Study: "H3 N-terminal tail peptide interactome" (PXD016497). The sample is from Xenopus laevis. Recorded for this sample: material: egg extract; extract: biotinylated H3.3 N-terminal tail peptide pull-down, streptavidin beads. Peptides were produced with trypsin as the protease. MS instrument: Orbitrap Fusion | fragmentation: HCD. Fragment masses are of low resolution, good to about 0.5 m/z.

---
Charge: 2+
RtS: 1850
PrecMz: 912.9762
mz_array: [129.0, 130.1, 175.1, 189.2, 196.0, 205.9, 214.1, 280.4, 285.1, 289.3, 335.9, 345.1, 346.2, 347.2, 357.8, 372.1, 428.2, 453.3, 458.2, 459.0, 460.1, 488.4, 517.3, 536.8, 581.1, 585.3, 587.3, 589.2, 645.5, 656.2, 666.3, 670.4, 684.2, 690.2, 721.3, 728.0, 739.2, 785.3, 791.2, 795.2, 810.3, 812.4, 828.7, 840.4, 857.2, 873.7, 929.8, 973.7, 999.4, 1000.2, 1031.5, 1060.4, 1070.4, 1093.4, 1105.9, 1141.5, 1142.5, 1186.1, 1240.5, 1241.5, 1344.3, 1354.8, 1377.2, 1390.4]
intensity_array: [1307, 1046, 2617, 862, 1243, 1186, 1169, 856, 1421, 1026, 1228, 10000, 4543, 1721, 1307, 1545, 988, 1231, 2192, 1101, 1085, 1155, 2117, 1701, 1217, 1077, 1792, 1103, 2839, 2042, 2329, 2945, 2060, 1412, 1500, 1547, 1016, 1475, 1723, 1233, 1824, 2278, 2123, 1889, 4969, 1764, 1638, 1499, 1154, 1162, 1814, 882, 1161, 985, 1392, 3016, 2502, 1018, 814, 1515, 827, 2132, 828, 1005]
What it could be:
  ELEVNVAAAAPDKNQQK (almost certain, 99%)
Mods: none; Molecular formula: C77H129N23O28; Monoisotopic mass: 1823.9377 Da; Neutral mass: 1823.938 Da; Residues whose order the peaks leave open: E1-E3, P11-D12, N14-K17
Peak annotations:
129.0 → y1-H2O
372.1 → b3
453.3 → b4-H2O
517.3 → y4
585.3 → b5
645.5 → y5
666.3 → b6-H2O
684.2 → b6
857.2 → y7
999.4 → y9
1070.4 → y10
1141.5 → y11
1142.5 → y11 M+1
1240.5 → y12
1354.8 → y13